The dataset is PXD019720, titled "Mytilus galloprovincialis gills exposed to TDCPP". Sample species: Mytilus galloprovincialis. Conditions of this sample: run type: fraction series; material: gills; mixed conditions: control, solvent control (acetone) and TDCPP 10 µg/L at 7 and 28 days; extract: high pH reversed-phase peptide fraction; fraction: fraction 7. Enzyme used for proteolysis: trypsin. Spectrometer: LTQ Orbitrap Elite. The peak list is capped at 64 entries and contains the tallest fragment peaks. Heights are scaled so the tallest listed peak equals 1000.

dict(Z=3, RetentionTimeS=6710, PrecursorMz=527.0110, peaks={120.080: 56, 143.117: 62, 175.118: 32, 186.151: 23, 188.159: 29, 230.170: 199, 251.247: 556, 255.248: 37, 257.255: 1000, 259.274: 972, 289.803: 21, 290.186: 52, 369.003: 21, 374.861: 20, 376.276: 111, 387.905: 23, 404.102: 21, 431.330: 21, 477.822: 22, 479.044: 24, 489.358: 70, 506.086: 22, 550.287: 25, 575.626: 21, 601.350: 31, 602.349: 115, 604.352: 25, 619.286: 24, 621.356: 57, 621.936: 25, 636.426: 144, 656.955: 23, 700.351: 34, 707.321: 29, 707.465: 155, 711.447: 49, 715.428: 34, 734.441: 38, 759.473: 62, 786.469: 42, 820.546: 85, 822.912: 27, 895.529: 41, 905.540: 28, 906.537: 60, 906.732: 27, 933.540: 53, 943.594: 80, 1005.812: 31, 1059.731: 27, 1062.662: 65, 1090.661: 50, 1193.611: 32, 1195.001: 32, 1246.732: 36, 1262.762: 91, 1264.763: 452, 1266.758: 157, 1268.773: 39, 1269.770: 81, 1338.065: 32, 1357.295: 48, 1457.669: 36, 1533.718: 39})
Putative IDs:
#1 (+229.16)-GK(+229.16)DIAFLK(+229.16) (confidence 90%)
Modifications: a TMT 6/10/11-plex tag on the N-terminus, a TMT 6/10/11-plex tag on K2 and a TMT 6/10/11-plex tag on K8 | Formula: C66[13C]12H130N13[15N]3O17 | Precursor error: -0.1 ppm | Intensity explained: 18% | Backbone bonds with an ion: 5 of 7 | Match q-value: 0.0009 | Neutral mass: 1578.011 Da | Order not shown by the fragments: G1-D3
Assigned peaks:
376.276  y1 +K(+229.16)
489.358  y2 +L
636.426  y3 +F
707.465  y4 +A
820.546  y5 +I
759.473  b3 +(+229.16)-GK(+229.16)D
943.594  b5 +IA
1090.661  b6 +F
1062.662  a6
120.080  immonium F
230.170  whole tag